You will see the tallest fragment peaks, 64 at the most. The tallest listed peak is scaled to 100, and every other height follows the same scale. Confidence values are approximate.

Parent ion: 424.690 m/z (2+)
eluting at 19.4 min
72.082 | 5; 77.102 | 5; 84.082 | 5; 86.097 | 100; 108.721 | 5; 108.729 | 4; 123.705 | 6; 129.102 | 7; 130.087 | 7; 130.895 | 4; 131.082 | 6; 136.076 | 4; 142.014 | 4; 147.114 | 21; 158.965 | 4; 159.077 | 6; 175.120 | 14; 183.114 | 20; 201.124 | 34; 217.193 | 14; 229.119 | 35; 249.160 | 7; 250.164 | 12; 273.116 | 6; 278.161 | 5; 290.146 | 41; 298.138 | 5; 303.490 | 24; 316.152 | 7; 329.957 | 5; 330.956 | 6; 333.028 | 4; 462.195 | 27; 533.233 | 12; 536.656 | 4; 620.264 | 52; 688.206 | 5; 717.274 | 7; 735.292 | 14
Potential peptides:
#1 LDSAGDDR | 99%
Mods: none | Formula: C32H53N11O16 | Explained intensity: 65% | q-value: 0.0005 | Organism: Drosophila melanogaster | Measured neutral mass: 847.365 Da
Assignments: 86.097 imm(L/I) | 131.082 int. SA-CO | 159.077 int. SA | 175.120 y1 | 201.124 a2 | 229.119 b2 | 290.146 y2 | 298.138 b3-H2O | 316.152 b3 | 462.195 y4 | 533.233 y5 | 620.264 y6 | 717.274 y7-H2O | 735.292 y7

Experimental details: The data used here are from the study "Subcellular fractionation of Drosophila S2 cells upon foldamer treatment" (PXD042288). This sample is of Drosophila melanogaster origin. The study examines how synthetic foldamers that mimic double-stranded DNA affect the chromatin-bound proteome, with a focus on interference with the origin recognition complex. Drosophila cells were grown with 10 µM foldamer or without foldamer for 48 h, then separated into subcellular fractions for proteomic comparison. Sample details: material: cultured cells; medium: Schneider's Drosophila medium; time: 48 h. Proteolytic enzyme: trypsin. The instrument was Q Exactive HF, and the fragmentation method was HCD.